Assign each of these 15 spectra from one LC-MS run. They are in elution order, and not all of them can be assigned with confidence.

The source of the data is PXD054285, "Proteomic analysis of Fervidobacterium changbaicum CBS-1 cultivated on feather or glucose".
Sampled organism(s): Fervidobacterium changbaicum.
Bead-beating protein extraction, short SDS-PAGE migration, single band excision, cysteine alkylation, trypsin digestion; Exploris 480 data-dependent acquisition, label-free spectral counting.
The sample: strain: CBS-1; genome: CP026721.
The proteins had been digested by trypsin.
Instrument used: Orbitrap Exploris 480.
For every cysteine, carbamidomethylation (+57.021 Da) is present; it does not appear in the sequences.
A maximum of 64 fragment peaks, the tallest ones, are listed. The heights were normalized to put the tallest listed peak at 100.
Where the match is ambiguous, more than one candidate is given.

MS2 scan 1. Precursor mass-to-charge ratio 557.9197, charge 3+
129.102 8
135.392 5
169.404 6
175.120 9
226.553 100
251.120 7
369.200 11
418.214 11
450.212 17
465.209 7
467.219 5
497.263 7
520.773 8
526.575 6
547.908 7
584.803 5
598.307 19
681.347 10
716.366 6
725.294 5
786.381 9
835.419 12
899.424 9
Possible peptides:
* MFHDKNPGM(+15.99)TQGHR: probable
Calculated monoisotopic mass: 1670.7406 Da | Error: -2.0 ppm | Precursor neutral mass: 1670.737 Da | Order not fixed by the main ion series: M1-N6, P7-M9, G12-H13
Peak identities:
  175.120 y1
  251.120 a2
  369.200 y3
  418.214 y8-CH4SO++
  450.212 y8++
  497.263 y4
  598.307 y5
  681.347 y6-CH4SO
  835.419 y8-CH4SO
  899.424 y8

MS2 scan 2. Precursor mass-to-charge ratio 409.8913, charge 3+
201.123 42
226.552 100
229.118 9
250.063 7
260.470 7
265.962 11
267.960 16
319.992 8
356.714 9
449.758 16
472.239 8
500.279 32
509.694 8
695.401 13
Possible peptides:
* DITWGPNIRR: favoured
* DITWGPNLRR: outside chance
Precursor neutral mass: 1226.652 Da
Peak identities for the leading candidate:
  201.123 a2
  229.118 b2
  356.714 y6++
  449.758 y7++
  500.279 y8++
  695.401 y6-NH3

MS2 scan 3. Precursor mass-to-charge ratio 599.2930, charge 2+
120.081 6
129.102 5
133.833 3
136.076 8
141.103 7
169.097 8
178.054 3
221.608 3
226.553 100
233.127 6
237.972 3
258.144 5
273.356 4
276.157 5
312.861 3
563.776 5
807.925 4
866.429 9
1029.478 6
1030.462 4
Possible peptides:
* APYSQFIDEK: probable
Calculated monoisotopic mass: 1196.5714 Da | Error: +0.1 ppm | Precursor neutral mass: 1196.571 Da | Order not fixed by the main ion series: S4-D8, E9-K10
Peak identities:
  120.081 immonium F
  129.102 y1-H2O
  136.076 immonium Y
  141.103 a2
  169.097 b2
  258.144 y2-H2O
  276.157 y2
  563.776 y9++
  866.429 y7

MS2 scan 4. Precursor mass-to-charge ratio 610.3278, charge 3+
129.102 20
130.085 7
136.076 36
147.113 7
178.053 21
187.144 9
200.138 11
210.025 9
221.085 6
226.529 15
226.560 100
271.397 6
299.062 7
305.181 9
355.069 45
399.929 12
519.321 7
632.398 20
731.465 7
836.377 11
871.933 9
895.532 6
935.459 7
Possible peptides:
* GAAEKSEYVYVITISAK: probable
Calculated monoisotopic mass: 1827.9618 Da | Error: -0.1 ppm | Precursor neutral mass: 1827.962 Da | Order not fixed by the main ion series: G1-Y8, V9-Y10, I12-I14, S15-A16
Peak identities:
  129.102 y1-H2O
  130.085 y1-NH3
  136.076 immonium Y
  147.113 y1
  200.138 y2-H2O
  305.181 y3
  632.398 y6
  731.465 y7
  836.377 b8

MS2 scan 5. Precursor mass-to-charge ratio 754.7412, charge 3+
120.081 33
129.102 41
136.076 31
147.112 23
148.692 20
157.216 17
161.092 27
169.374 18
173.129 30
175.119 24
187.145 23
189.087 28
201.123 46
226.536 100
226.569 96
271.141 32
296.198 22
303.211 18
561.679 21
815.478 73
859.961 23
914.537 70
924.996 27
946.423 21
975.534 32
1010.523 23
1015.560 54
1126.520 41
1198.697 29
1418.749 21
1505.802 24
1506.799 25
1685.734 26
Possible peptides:
* VTLTENVSGYNGLVANVEVKR: probable
Calculated monoisotopic mass: 2261.2016 Da | Error: +0.1 ppm | Precursor neutral mass: 2261.202 Da | Order not fixed by the main ion series: V1-T2, L3-E5, N6-V7, G9-Y10, N11-L13, A15-V19
Peak identities:
  136.076 immonium Y
  173.129 a2
  175.119 y1
  201.123 b2
  296.198 b3-H2O
  303.211 y2
  815.478 y7
  859.961 y16++
  914.537 y8
  1198.697 y11
  1418.749 y13
  1505.802 y14
  1506.799 y14 isotope

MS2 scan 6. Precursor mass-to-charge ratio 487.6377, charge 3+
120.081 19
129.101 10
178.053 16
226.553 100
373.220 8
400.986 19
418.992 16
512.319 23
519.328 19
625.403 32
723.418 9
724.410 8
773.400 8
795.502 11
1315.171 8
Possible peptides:
* RLLELLGFPFKK: probable
Calculated monoisotopic mass: 1459.8915 Da | Error: -0.2 ppm | Precursor neutral mass: 1459.891 Da | Order not fixed by the main ion series: R1-E4, P9-K12
Peak identities:
  120.081 immonium F
  129.101 y1-H2O
  512.319 b4
  519.328 y4
  625.403 b5
  723.418 y6
  795.502 b7

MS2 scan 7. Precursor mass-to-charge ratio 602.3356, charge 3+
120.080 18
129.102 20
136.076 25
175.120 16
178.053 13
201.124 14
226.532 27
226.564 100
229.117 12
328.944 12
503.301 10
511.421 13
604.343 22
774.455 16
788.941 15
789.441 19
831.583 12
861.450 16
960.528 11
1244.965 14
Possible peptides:
* VETIRFDVAGLTNITR: probable
Calculated monoisotopic mass: 1803.9843 Da | Error: +0.4 ppm | Precursor neutral mass: 1803.985 Da | Order not fixed by the main ion series: V1-E2, T3-D7, G10-L11, N13-T15
Peak identities:
  120.080 immonium F
  175.120 y1
  201.124 a2
  229.117 b2
  503.301 y4
  604.343 y5
  774.455 y7
  788.941 y14++
  789.441 y14++ isotope
  861.450 b7
  960.528 b8

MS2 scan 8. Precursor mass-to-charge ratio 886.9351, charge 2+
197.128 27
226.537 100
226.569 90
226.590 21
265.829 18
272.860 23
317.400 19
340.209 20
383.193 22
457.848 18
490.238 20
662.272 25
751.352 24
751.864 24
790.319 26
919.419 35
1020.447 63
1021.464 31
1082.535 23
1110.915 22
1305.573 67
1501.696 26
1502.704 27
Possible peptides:
* LSAPVGEVTWAGDWER: probable
Calculated monoisotopic mass: 1771.8529 Da | Error: +1.5 ppm | Precursor neutral mass: 1771.856 Da | Order not fixed by the main ion series: L1-A3, P4-V5, G6-V8, T9-D13, W14-R16
Peak identities:
  383.193 int PVGE
  490.238 y3
  751.352 y13++
  1020.447 y8
  1305.573 y11
  1501.696 y13
  1502.704 y13 isotope

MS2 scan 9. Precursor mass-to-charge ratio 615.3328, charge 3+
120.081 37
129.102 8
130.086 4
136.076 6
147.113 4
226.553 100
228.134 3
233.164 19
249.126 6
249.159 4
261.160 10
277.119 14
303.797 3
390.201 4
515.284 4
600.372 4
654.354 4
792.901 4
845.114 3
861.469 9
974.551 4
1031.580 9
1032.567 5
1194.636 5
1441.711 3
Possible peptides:
* FLFEIYGLSGEKIAEK: probable
Calculated monoisotopic mass: 1842.9768 Da | Error: -0.1 ppm | Precursor neutral mass: 1842.977 Da | Order not fixed by the main ion series: F1-L2, F3-I5, S9-E15
Peak identities:
  120.081 immonium F
  129.102 y1-H2O
  130.086 y1-NH3
  136.076 immonium Y
  147.113 y1
  233.164 a2
  261.160 b2
  390.201 int LFE
  861.469 y8
  974.551 y9
  1031.580 y10
  1194.636 y11

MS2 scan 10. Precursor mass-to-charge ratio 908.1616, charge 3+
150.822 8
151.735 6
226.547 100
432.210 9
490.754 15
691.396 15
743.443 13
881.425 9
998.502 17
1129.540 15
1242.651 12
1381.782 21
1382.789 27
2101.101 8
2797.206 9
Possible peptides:
* HALNGGFTTVMIVPGSANVIGGQGAILK: uncertain
Precursor neutral mass: 2721.463 Da
Peak identities:
  490.754 b10-H2O++
  691.396 y15++
  743.443 y8
  881.425 b9-H2O
  998.502 b10
  1129.540 b11
  1242.651 b12
  1381.782 y15
  1382.789 y15 isotope

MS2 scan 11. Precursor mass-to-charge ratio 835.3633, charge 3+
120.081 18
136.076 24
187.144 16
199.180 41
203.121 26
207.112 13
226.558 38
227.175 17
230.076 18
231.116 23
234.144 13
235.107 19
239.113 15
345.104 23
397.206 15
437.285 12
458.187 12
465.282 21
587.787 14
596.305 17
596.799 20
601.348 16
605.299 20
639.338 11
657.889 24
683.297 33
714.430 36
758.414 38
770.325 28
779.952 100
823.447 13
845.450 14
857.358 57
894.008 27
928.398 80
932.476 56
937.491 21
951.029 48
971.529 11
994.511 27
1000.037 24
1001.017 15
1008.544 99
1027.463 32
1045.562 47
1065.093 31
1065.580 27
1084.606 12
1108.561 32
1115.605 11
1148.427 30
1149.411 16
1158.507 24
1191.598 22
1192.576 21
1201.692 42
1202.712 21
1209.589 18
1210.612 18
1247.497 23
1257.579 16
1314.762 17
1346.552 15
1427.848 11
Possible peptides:
* YAFDYAMDNGVVMVASSGNDYSK: secure
Calculated monoisotopic mass: 2503.0672 Da | Error: +0.4 ppm | Precursor neutral mass: 2503.068 Da | Order not fixed by the main ion series: Y1-A2, F3-G10, G18-D20, S22-K23
Peak identities:
  120.081 immonium F
  136.076 immonium Y
  207.112 a2
  234.144 y2
  235.107 b2
  397.206 y3
  683.297 y6
  770.325 y7
  857.358 y8
  928.398 y9
  1027.463 y10
  1148.427 b10
  1158.507 y11
  1247.497 b11
  1257.579 y12
  1346.552 b12

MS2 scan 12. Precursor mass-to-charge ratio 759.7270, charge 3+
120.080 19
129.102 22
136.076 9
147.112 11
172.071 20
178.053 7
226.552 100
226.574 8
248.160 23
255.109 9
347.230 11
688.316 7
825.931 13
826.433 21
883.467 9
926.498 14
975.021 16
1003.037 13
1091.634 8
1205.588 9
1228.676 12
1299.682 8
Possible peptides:
* NGTGPSIGFFAHADQIAFVVTK: probable
Calculated monoisotopic mass: 2276.1590 Da | Error: +0.1 ppm | Precursor neutral mass: 2276.159 Da | Order not fixed by the main ion series: N1-G2, G4-I7, G8-F10, H12-V19
Peak identities:
  120.080 immonium F
  129.102 y1-H2O
  147.112 y1
  172.071 b2
  248.160 y2
  255.109 b3-H2O
  347.230 y3
  825.931 y15++
  826.433 y15++ isotope
  1003.037 y19++
  1228.676 y11
  1299.682 y12

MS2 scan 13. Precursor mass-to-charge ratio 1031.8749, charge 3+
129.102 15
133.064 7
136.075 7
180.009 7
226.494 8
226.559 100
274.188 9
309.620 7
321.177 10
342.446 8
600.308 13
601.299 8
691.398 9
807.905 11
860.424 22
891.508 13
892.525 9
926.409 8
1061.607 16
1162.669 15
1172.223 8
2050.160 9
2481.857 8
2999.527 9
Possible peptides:
* TAVENYWNTEKPTAAAAITGISIGTLVSSK: uncertain
Precursor neutral mass: 3092.603 Da
Peak identities:
  129.102 y1-H2O
  136.075 immonium Y
  321.177 y3
  691.398 y7
  891.508 y9
  1162.669 y12

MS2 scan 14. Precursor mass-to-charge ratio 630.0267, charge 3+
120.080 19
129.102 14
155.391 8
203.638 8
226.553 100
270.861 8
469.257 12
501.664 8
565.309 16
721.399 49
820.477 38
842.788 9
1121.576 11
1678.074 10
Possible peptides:
* QVSLQLANTLVGVVYQR: uncertain
Precursor neutral mass: 1887.058 Da
Peak identities:
  565.309 y4
  721.399 y6
  820.477 y7

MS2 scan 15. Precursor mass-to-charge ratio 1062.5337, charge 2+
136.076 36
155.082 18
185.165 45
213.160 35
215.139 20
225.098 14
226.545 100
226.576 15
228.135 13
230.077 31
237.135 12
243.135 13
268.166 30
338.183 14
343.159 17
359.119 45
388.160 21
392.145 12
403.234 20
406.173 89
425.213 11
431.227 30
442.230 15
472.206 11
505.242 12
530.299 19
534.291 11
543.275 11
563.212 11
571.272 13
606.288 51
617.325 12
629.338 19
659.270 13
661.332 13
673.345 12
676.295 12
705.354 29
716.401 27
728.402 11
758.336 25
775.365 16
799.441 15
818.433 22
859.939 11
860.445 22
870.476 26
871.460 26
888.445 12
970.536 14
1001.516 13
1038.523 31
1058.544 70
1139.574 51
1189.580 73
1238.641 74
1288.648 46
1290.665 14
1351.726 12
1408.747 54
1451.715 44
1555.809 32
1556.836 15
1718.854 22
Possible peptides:
* EIYPGLYVMGMAAVSVGGGPR: secure
Calculated monoisotopic mass: 2123.0544 Da | Error: -0.7 ppm | Precursor neutral mass: 2123.053 Da | Order not fixed by the main ion series: E1-I2, P4-L6, S15-R21
Peak identities:
  136.076 immonium Y
  215.139 a2
  243.135 b2
  268.166 int PGL
  431.227 int IYPG
  530.299 int PGLYV
  629.338 y7
  673.345 b6
  728.402 y8
  799.441 y9
  859.939 y18++
  860.445 y18++ isotope
  870.476 y10
  1001.516 y11
  1058.544 y12
  1189.580 y13
  1288.648 y14
  1451.715 y15
  1718.854 y18